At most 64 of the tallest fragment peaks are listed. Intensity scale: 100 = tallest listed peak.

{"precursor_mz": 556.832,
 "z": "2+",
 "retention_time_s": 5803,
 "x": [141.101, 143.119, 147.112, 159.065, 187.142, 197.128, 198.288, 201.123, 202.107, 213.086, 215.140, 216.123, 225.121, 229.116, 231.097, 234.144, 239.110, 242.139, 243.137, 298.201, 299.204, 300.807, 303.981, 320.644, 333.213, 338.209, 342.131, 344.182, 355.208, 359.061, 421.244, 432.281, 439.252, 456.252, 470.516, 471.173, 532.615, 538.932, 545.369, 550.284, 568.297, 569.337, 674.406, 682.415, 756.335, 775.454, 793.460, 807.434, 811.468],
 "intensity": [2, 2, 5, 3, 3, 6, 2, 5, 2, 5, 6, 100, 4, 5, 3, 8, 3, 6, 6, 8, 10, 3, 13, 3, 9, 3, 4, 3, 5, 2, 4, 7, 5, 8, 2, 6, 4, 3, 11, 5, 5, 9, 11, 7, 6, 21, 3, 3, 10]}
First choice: [Gln->pyro-Glu]-QLITELVVSK
Confidence in the match: high
Formula: C51H89N11O16
Theoretical neutral mass: 1111.6489 Da
Explained intensity: 29%
Backbone bonds with an ion: 8 of 9
Protein match: Synapsin-2 (SYN2, A0AAA9SUQ0)
Location: 407-416
Species: Bos taurus
Stretches of unproven order: Q1-L2
Peak identities: 147.112 is y1+, 197.128 is a2+, 225.121 is b2+, 234.144 is y2+, 333.213 is y3+, 338.209 is b3+, 344.182 is int ITE, 421.244 is b4-H2O+, 432.281 is y4+, 439.252 is b4+, 545.369 is y5+, 550.284 is b5-H2O+, 568.297 is b5+, 674.406 is y6+, 775.454 is y7+
Another precursor seems to contribute: APDEETLVELLTHAK [z=3] - 355.208 is y3+, 456.252 is y4+, 569.337 is y5+, 756.335 is b7+, 811.468 is y7+

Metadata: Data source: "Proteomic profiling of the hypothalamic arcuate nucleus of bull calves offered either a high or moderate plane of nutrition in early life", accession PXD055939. The sample derives from Bos taurus. The study asks how a high versus moderate plane of nutrition from 2 to 12 weeks of age affects the proteome of the hypothalamic arcuate nucleus in dairy bull calves, in the context of earlier reproductive development. Arcuate nucleus tissue was collected at 12 weeks of age from calves in both diet groups and analysed by label-free proteomics, alongside miRNA and mRNA sequencing. Sample conditions: material: hypothalamic arcuate nucleus. The proteins were cleaved with trypsin. Note that the data were acquired on Q Exactive HF with HCD fragmentation.